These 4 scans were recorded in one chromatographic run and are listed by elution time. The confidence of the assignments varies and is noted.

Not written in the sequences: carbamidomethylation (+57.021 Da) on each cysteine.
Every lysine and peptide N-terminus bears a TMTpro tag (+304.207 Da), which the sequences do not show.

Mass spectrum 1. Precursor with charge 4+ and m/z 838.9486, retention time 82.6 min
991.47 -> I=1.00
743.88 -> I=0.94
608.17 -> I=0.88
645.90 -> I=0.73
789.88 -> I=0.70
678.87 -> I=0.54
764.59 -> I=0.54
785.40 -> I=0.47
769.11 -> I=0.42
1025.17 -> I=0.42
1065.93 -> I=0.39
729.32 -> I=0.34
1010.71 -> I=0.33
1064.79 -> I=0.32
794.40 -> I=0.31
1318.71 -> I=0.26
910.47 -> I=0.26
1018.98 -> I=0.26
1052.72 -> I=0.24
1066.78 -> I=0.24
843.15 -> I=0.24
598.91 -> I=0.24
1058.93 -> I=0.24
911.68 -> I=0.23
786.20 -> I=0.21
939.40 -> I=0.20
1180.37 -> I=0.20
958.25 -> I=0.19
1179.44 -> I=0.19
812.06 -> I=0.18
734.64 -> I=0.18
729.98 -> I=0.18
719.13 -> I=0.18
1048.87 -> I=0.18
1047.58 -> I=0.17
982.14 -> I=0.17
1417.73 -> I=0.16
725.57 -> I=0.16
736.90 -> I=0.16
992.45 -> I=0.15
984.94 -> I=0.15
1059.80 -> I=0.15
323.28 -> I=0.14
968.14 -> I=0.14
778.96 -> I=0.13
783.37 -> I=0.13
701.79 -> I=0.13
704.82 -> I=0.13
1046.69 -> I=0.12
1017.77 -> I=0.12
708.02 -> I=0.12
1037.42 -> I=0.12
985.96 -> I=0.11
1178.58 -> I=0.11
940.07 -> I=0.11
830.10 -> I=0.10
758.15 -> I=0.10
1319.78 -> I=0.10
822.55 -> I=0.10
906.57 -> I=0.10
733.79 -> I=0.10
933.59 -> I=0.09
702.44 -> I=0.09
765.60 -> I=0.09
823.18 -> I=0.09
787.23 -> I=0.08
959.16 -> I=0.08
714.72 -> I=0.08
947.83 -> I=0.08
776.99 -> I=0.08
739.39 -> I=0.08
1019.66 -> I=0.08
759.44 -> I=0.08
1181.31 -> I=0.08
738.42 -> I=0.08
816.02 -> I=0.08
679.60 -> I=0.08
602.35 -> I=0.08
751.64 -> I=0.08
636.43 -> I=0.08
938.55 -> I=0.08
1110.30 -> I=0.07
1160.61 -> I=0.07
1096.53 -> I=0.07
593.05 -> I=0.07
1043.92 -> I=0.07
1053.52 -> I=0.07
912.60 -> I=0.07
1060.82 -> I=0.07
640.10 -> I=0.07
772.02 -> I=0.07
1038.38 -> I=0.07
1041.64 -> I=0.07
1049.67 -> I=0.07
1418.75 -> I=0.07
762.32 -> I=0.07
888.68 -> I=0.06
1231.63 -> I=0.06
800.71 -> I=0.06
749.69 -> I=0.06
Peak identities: no assignments
Putative peptide: unassigned

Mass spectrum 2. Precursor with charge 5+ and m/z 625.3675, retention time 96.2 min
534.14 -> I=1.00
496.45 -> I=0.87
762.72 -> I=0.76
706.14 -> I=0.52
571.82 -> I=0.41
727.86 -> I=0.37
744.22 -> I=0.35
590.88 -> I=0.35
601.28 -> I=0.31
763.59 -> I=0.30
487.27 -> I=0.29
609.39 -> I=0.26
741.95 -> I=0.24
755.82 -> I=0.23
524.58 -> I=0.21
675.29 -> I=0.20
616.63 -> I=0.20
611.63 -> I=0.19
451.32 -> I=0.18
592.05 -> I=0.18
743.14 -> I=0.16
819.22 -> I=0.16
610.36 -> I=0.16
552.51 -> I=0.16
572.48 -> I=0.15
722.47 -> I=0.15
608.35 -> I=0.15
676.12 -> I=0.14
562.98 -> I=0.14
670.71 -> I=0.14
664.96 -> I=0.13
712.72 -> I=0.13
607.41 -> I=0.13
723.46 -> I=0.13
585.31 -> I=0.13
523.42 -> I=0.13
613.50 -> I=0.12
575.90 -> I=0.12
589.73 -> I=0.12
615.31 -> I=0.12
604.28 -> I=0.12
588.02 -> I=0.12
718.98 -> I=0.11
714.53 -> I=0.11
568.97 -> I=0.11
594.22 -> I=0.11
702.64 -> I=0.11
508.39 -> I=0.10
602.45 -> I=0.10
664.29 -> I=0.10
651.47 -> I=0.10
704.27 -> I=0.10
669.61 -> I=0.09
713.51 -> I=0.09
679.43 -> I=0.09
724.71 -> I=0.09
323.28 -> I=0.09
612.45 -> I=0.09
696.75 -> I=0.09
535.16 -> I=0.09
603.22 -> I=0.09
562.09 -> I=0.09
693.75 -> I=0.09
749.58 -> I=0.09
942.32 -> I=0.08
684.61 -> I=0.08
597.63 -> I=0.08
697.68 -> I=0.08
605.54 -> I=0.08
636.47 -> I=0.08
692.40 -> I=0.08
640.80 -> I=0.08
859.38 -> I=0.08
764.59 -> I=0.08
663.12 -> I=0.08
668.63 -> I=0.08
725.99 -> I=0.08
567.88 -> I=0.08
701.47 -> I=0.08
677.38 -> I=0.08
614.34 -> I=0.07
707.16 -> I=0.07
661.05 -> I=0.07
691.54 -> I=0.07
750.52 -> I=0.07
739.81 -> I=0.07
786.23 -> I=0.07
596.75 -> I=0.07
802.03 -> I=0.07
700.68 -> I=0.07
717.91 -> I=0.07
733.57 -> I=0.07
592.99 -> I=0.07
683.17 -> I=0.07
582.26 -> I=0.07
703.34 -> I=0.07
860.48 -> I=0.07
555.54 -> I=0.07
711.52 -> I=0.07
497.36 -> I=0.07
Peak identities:
- y(5), 609.39
- y(6) +I, 722.47
- y(7) +H, 859.38
- y(12)^2, 677.38
- y(13)^2 +G, 706.14
- y(14)^2 +L, 762.72
- y(15)^2 +I, 819.22
- b(2) +FR, 608.35
Putative peptide: FRFALPSPQHILGLPVGQHIYLSAR as its M+1 isotope
P(correct): 35%
Next best: GLNIIEQQQKEPCRLPASK as its M+1 isotope, 5%

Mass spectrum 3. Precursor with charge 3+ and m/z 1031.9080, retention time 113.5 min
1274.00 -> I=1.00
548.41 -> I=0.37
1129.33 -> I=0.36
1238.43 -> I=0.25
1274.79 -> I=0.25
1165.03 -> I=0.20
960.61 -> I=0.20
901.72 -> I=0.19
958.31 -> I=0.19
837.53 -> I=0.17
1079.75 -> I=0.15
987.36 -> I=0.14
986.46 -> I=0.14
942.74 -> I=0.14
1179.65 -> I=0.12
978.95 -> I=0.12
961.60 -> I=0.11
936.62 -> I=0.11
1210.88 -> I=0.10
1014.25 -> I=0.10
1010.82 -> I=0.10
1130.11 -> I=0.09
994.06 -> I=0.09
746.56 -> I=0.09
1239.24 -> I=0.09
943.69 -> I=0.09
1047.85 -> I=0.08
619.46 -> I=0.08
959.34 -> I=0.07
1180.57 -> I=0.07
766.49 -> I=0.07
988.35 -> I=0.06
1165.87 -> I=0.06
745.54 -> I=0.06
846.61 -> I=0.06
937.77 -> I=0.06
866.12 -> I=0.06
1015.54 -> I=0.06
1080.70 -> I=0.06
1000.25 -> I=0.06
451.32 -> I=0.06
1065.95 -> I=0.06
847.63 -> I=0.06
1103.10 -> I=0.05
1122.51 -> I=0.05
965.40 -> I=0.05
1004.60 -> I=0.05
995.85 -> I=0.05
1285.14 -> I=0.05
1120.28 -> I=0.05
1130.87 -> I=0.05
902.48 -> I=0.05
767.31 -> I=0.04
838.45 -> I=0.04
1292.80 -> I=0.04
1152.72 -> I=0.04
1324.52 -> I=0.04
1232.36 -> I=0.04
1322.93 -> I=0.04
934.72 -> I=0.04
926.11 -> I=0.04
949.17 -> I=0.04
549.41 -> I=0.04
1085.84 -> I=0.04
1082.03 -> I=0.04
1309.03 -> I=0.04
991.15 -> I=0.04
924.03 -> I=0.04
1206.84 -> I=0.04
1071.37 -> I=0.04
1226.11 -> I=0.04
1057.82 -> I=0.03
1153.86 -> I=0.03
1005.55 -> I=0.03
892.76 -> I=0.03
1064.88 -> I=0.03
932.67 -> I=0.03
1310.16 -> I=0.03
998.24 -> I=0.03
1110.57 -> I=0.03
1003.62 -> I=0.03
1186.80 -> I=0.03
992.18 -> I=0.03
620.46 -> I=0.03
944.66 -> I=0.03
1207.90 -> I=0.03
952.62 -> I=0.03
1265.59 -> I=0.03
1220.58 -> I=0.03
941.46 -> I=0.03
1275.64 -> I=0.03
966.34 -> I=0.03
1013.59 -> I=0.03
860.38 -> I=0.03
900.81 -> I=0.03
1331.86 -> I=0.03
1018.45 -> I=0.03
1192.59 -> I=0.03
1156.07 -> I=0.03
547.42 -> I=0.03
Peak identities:
- y(1) +K, 451.32
- y(2) +P, 548.41
- y(3) +A, 619.46
- y(4) +M[Oxidation], 766.49
- y(5) +A, 837.53
- y(6) +V, 936.62
- y(8) +GW, 1179.65
- y(9) +L, 1292.80
- y(11)^2 +QA, 746.56
- b(8), 1186.80
- b(14)^2, 901.72
- b(15)^2 +L, 958.31
- b(16)^2 +G, 986.46
- b(17)^2 +W, 1079.75
- b(18)^2 +V, 1129.33
- b(19)^2 +A, 1165.03
- b(20)^2 +M[Oxidation], 1238.43
- b(21)^2 +A, 1274.00
- b(2)-18, 547.42
- y(2) M+1, 549.41
- y(3) M+1, 620.46
- y(4) M+1, 767.31
- y(5) M+1, 838.45
- y(6) M+1, 937.77
- y(8) M+1, 1180.57
Putative peptide: LFNHLSAVSESIQALGWVAM[Oxidation]APK
P(correct): 99%
Next best: none

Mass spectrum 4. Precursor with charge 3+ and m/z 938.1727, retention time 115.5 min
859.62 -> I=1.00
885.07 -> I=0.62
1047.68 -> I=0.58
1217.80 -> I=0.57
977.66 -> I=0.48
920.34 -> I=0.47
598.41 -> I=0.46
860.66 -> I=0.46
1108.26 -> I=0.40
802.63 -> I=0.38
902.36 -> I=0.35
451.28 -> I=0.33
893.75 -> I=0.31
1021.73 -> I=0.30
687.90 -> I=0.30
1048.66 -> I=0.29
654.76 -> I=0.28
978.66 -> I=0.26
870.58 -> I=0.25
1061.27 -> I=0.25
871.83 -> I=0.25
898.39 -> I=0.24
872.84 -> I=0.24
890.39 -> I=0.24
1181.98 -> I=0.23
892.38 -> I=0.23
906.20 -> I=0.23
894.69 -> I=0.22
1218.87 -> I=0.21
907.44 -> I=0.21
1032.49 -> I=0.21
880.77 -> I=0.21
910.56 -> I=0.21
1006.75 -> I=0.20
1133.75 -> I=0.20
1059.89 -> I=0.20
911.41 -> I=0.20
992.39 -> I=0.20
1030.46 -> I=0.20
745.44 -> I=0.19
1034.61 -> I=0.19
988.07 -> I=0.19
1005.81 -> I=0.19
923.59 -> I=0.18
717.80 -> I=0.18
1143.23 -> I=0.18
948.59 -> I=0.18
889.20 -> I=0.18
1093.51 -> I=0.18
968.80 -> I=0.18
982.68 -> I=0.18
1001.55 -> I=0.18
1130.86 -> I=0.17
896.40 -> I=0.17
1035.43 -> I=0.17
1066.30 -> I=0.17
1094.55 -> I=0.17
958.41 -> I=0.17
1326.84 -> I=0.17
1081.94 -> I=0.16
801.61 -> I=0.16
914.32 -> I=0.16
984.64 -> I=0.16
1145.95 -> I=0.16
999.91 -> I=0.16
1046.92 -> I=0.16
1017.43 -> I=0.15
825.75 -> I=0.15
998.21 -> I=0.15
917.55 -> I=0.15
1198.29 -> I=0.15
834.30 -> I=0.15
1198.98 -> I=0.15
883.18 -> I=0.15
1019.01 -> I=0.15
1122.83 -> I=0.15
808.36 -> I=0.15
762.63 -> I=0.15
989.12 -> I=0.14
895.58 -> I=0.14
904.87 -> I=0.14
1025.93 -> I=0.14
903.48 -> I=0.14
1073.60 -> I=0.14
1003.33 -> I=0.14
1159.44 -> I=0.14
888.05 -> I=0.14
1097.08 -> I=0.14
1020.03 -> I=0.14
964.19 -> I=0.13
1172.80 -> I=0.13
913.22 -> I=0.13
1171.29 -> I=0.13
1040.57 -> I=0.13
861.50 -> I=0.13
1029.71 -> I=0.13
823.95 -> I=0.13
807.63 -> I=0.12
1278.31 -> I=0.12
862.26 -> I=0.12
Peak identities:
- y(1) +K, 451.28
- y(2) +F, 598.41
- y(3) +F, 745.44
- y(4) +G, 802.63
- y(5) +G, 859.62
- y(7) +DV, 1073.60
- b(6), 948.59
- b(7) +V, 1047.68
- b(9) +GL, 1217.80
- b(14)^2, 870.58
- b(16)^2 +DV, 977.66
- b(18)^2 +GG, 1034.61
- b(19)^2 +F, 1108.26
- b(7)-18, 1029.71
- y(5) M+1, 860.66
- b(7) M+1, 1048.66
- b(9) M+1, 1218.87
Putative peptide: CLSLGLVGLSFCGADVGGFFK
P(correct): 99%
Next best: none

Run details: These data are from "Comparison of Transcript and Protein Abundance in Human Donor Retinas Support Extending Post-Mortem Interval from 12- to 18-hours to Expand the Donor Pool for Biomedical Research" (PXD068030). The sample was sourced from Homo sapiens. Conditions of this sample: material: retina (macular punch inferior to fovea); mixed in multiplex: post-mortem interval 12 h and 18 h, 7 donors; fraction: high pH fraction 50% acetonitrile. Proteins were proteolysed with trypsin. Data were collected with CID fragmentation on Orbitrap Eclipse. Expect fragment mass errors of up to 0.5 m/z.